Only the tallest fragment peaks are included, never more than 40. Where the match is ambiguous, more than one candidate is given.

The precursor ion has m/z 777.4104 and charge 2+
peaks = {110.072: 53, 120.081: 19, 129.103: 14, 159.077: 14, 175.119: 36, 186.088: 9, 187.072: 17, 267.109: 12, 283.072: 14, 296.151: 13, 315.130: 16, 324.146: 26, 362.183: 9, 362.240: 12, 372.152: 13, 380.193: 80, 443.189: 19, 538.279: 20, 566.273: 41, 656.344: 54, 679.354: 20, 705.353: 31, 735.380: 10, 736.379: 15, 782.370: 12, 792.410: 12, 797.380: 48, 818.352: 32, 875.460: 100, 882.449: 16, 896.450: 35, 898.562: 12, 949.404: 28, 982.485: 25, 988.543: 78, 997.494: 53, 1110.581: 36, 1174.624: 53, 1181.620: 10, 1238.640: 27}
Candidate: IEHWIGLGATVSDR [very strong, 99%]
Chemical formula: C69H108N20O21 | Calculated monoisotopic mass: 1552.7998 Da | Precursor mass error: +4.2 ppm | Matched intensity: 56% | Bonds covered: 7 of 13 | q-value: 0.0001 | Protein's organism: Photorhabdus laumondii | Residues whose order the peaks leave open: I1-E2, G8-D13
What each peak is:
immonium H 110.072
y1 175.119
int. EH 267.109
int. HW-CO 296.151
int. HW 324.146
b3-H2O 362.183
b3 380.193
a4 538.279
b4 566.273
y12++ 656.344
b5 679.354
y7 705.353
b6 736.379
y9 875.460
y10 988.543
y11 1174.624

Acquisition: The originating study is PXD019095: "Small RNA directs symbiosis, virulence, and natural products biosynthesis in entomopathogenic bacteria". Species: Photorhabdus laumondii. The proteins underwent trypsin digestion. Data acquired on Q Exactive.